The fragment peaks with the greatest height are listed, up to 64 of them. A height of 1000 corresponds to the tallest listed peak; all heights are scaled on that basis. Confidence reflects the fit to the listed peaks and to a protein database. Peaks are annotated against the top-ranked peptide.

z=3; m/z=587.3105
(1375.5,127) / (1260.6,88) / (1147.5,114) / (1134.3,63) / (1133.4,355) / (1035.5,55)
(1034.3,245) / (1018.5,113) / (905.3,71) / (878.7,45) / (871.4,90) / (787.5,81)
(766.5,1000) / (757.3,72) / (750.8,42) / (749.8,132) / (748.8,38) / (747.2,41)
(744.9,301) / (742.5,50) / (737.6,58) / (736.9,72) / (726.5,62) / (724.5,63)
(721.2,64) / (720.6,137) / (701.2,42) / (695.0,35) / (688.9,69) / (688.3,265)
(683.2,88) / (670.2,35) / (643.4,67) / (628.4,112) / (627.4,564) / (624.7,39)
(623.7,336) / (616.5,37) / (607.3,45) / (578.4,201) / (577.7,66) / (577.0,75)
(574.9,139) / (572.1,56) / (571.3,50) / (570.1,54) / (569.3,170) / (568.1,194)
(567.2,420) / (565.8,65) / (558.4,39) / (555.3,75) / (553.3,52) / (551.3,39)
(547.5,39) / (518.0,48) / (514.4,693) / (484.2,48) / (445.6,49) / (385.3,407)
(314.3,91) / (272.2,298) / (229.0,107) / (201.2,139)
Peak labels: a(2) at 201.2, b(2) at 229.0, y(2) at 272.2, y(5)++ at 314.3, y(3) at 385.3, y(7)++ at 445.6, y(4) at 514.4, b(9)++ at 518.0, b(10)-H2O++ at 558.4, b(10)++ at 567.2, b(11)++ at 623.7, y(5) at 627.4, y(5) iso1 at 628.4, b(6) at 643.4, b(12)++ at 688.3, y(6) at 726.5, b(7) at 742.5, b(13)++ at 744.9, y(13)++ at 766.5, b(8) at 871.4, y(8) at 1018.5, b(9) at 1034.3, b(9) iso1 at 1035.5, b(10) at 1133.4, b(10) iso1 at 1134.3, b(12) at 1375.5
Candidate sequences:
  DIGEDIVEYVLELPR (0.99)
PTMs: none | Calculated mass: 1758.9040 Da | Mass error: +3.2 ppm | Explained intensity: 68% | Bonds covered: 9 of 14 | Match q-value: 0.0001 | Residues whose order the peaks leave open: D1-I2, G3-I6, P14-R15

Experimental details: The study covers Bathymodiolus thermophilus and Bathymodiolus azoricus. Digestion of the proteins employed trypsin. The fragment scans are low resolution (about ±0.5 m/z).